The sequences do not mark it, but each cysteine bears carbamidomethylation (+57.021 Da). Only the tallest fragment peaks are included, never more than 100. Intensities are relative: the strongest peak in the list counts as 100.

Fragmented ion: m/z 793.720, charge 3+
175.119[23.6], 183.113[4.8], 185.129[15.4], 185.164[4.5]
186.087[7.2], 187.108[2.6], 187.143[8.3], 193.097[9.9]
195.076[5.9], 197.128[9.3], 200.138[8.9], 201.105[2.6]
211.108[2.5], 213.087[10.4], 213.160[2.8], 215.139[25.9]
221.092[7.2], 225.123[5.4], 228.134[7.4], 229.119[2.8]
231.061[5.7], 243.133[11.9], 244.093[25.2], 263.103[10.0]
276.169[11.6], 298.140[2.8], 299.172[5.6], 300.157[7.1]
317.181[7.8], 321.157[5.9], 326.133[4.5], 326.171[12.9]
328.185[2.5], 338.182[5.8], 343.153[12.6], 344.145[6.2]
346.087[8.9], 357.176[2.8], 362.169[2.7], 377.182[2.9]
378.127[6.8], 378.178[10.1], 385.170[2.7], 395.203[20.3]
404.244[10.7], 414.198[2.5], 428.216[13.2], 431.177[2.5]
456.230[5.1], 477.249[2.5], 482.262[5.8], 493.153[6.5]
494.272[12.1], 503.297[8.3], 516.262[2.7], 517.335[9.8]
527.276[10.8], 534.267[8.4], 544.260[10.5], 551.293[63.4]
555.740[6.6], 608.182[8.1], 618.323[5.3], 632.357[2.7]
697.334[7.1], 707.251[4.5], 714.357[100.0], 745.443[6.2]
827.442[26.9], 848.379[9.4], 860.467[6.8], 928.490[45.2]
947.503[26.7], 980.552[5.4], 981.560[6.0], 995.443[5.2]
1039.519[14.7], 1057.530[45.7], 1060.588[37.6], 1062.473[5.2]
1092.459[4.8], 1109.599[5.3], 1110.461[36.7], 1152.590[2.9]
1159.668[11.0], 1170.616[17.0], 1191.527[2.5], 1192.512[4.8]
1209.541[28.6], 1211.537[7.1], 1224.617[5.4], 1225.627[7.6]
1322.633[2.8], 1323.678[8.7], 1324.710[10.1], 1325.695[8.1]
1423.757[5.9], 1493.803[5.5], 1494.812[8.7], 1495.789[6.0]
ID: FKQVDDDFDVIETLYGVGYR
How sure: 99%
Elemental formula: C109H159N25O35 | Calculated mass: 2378.1430 Da | Share of listed intensity explained: 58% | Cleavages seen: 16 of 19 | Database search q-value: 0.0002 | Order taken from the database: F1-K2, Q3-V4
Fragment matches: 175.119 (y1), 185.164 (int. VI-CO), 187.143 (int. TL-CO), 193.097 (int. YG-CO), 197.128 (int. TL-H2O), 200.138 (int. QV-CO), 213.160 (int. VI), 215.139 (int. TL), 221.092 (int. YG), 228.134 (int. QV), 231.061 (int. DD), 263.103 (int. DF), 276.169 (b2), 321.157 (y2-NH3), 328.185 (int. DVI), 338.182 (y2), 346.087 (int. DDD), 362.169 (int. FDV), 377.182 (int. YGVG), 378.127 (int. DDF), 378.178 (y3-NH3), 395.203 (y3), 456.230 (y8-NH3^2+), 477.249 (y4-NH3), 493.153 (int. DDDF), 494.272 (y4), 503.297 (b4), 534.267 (y5-NH3), 551.293 (y5), 555.740 (b9^2+), 618.323 (b5), 697.334 (y6-NH3), 714.357 (y6), 827.442 (y7), 848.379 (b7), 928.490 (y8), 995.443 (b8), 1039.519 (y9-H2O), 1057.530 (y9), 1092.459 (b9-H2O), 1170.616 (y10), 1191.527 (b10-H2O), 1192.512 (b10-NH3), 1209.541 (b10), 1322.633 (b11)
Further peaks fit a co-eluting peptide: EIGQPMNIAVVDEGANLISHIR (3+, m/z 792.75): 243.133 (b2), 300.157 (b3), 428.216 (b4), 1109.599 (y10), 1493.803 (y14)

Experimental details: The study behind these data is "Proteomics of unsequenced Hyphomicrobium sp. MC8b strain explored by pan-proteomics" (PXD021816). Sample source (organism): Hyphomicrobium sp. MC8b. Digestion of the proteins employed trypsin. Tandem mass spectra were obtained on Q Exactive HF.